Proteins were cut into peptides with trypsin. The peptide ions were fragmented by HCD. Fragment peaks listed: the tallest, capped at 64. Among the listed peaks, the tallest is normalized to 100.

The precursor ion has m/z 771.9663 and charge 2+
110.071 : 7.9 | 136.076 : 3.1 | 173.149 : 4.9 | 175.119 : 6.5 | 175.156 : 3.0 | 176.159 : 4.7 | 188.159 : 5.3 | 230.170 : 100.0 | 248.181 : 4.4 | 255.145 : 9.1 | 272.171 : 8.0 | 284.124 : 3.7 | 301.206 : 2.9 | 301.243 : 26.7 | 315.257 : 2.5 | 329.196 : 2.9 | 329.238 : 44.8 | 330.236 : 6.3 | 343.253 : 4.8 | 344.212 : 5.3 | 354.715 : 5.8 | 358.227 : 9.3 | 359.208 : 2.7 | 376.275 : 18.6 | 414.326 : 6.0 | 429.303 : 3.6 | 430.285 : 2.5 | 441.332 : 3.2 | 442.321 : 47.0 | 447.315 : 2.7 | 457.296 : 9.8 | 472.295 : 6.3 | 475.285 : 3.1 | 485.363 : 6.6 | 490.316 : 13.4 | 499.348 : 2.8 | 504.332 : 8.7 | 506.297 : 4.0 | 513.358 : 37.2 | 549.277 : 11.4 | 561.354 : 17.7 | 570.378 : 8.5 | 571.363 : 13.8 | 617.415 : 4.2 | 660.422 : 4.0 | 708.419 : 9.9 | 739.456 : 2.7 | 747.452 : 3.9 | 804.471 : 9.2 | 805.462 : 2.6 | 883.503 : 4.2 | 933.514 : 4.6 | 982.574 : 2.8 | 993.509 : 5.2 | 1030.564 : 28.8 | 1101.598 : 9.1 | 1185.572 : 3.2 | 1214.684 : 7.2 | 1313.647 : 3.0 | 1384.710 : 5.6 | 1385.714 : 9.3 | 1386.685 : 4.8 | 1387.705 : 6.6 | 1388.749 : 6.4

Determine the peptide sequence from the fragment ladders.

The precursor, m/z 771.9663 with charge state 2+, has neutral mass 1541.918 Da.

y ions read from the C-terminal end; the starting point is water plus a proton (19.018):
y1 376.275: +357.257 = K(+229.16)
y2 490.316: +114.041 = N
y3 561.354: +71.038 = A
y4 660.422: +99.068 = V
y5 747.452: +87.030 = S
y6 804.471: +57.019 = G
y7 933.514: +129.043 = E
y8 1030.564: +97.050 = P
y9 1101.598: +71.034 = A
y10 1214.684: +113.086 = L/I
MH+ exceeds the last y ion by 328.24, corresponding to V with the terminal +229.16

The b ladder begins at 1.007 (a proton) and is read from the N-terminus:
b1 329.238: +328.231 = V with the terminal +229.16
b2 442.321: +113.083 = L/I
b3 513.358: +71.037 = A
b5 739.456: +226.098 = possibly E + P
b7 883.503: +144.047 = possibly G + S
b8 982.574: +99.071 = V
Delta mass, final b ion to full peptide (MH+ minus water): 542.34 = residues not identified by this step

[TMT6plex]-VLAPEGSVANK[TMT6plex] is the matched peptide, and its calculated mass is 1541.918 Da. The ladders do not distinguish L from I.

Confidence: 99%
Labelled peaks: 230.170 [intact tag] | 442.321 [b2] | 329.238 [b1] | 513.358 [b3] | 1030.564 [y8] | 301.243 [a1] | 376.275 [y1] | 561.354 [y3] | 490.316 [y2] | 804.471 [y6] | 1101.598 [y9] | 1214.684 [y10] | 485.363 [a3] | 414.326 [a2] | 933.514 [y7] | 883.503 [b7] | 660.422 [y4] | 747.452 [y5] | 284.124 [int(PEG)] | 982.574 [b8] | 739.456 [b5]